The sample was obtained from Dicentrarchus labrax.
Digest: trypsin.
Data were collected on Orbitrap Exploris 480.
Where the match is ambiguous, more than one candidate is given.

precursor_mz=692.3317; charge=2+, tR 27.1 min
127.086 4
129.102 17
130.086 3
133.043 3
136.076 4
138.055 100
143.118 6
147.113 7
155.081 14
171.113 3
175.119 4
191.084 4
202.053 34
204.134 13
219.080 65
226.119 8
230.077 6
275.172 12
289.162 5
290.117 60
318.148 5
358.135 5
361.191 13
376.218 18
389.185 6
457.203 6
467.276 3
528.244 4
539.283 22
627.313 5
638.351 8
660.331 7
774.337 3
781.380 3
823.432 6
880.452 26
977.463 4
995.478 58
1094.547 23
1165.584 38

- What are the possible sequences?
  AM(ox)AVDGGQVYTAGK
How sure: 0.99
Next best: n/a

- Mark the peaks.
  b2 = 219.080 | b3 = 290.117 | y10 = 995.478 | y12 = 1165.584 | y9 = 880.452 | y11 = 1094.547 | y5 = 539.283 | y4 = 376.218 | y1-H2O = 129.102 | b2-CH4SO = 155.081 | y2 = 204.134 | a4 = 361.191 | y3 = 275.172 | y6 = 638.351 | b3-CH4SO = 226.119 | y1 = 147.113 | parent-CH4SO²⁺ = 660.331 | b4 = 389.185 | y8 = 823.432 | internal DGG = 230.077 | internal AV-CO = 143.118 | internal DGGQ = 358.135 | internal M(ox)AV = 318.148 | a2 = 191.084 | Imm-Y = 136.076 | y10-H2O = 977.463 | b9-CH4SO = 781.380 | internal AV = 171.113 | y1-NH3 = 130.086

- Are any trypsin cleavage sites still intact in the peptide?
  No, none.